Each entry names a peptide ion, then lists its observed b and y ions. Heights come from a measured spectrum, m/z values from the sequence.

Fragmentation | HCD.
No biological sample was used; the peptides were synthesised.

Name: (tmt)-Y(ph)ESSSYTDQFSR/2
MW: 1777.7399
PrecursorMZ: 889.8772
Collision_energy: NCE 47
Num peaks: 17
175.119 100 y1
262.151 28 y2
409.219 19 y3
473.200 54 b1
537.278 98 y4
602.242 34 b2
652.305 10 y5
689.274 18 b3
753.353 4 y6
776.307 11 b4
863.339 12 b5
916.416 4 y7
1003.448 4 y8
1026.402 2 b6
1090.480 2 y9
1177.512 4 y10
1242.476 5 b8

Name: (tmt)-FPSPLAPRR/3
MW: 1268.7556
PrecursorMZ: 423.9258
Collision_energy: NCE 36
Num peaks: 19
175.119 39 y1
214.640 8 y3^2
250.159 6 y4^2
331.220 2 y2
355.227 31 y6^2
377.239 67 b1
398.743 12 y7^2
428.273 20 y3
447.269 39 y8^2
474.291 4 b2
499.310 14 y4
548.329 3 b8^2
561.323 100 b3
612.394 9 y5
709.447 14 y6
771.460 8 b5
796.479 8 y7
842.497 3 b6
893.532 10 y8

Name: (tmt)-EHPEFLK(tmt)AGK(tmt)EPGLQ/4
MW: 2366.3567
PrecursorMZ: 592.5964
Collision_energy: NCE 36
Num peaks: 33
147.076 18 y1
248.639 7 b2^2
260.160 4 y2
297.166 3 b3^2
359.213 39 b1
361.687 34 b4^2
414.235 13 y4
435.221 13 b5^2
447.264 12 b7^3
470.943 3 b8^3
489.950 1 b9^3
491.763 2 b6^2
496.272 100 b2
549.340 12 y11^3
592.354 7 y12^3
609.036 7 b10^3
624.705 5 y13^3
652.050 28 b11^3
670.392 4 b7^2
684.401 3 b12^3
693.429 11 y9^2
703.408 30 b13^3
705.911 1 b8^2
722.367 3 b4
741.103 11 b14^3
749.971 7 y10^2
823.506 13 y11^2
869.435 1 b5
888.027 3 y12^2
936.553 2 y13^2
957.557 3 y7
977.572 1 b11^2
1028.594 4 y8

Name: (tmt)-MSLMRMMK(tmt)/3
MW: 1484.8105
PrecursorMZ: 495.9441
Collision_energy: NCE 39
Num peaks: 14
361.211 23 b1
376.276 100 y1
397.733 6 y4^2
424.738 45 b5^2
448.243 57 b2
463.253 5 y5^2
490.258 12 b6^2
507.316 95 y2
519.795 5 y6^2
555.778 6 b7^2
561.327 94 b3
563.311 32 y7^2
638.357 72 y3
692.367 24 b4

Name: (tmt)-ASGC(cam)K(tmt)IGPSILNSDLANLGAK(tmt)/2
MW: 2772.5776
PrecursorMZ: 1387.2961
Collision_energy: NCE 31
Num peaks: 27
376.276 50 y1
447.313 25 y2
504.334 62 y3
617.418 38 y4
731.461 38 y5
802.498 38 y6
915.582 100 y7
930.008 25 b14^2
962.549 62 b5
1022.069 12 b16^2
1030.609 12 y8
1075.633 100 b6
1079.091 50 b17^2
1117.641 25 y9
1132.655 50 b7
1135.633 25 b18^2
1164.143 25 b19^2
1193.680 12 y19^2
1231.684 38 y10
1237.196 38 y20^2
1344.768 38 y11
1429.824 25 b10
1542.908 12 b11
1641.937 25 y14
1656.951 25 b12
1698.959 62 y15
1859.010 38 b14

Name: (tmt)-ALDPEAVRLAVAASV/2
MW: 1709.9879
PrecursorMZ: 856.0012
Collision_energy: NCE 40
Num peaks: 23
118.086 1 y1
205.118 5 y2
301.207 34 b1
414.291 19 b2
529.318 100 b3
541.314 5 b8^2
597.856 2 b9^2
626.371 3 b4
633.374 3 b10^2
649.359 4 y13^2
682.909 3 b11^2
718.427 5 b12^2
753.946 2 b13^2
755.414 11 b5
786.483 3 y8
797.462 2 b14^2
826.451 19 b6
925.519 5 b7
956.589 11 y10
1085.631 1 y11
1182.684 95 y12
1297.711 4 y13
1410.795 3 y14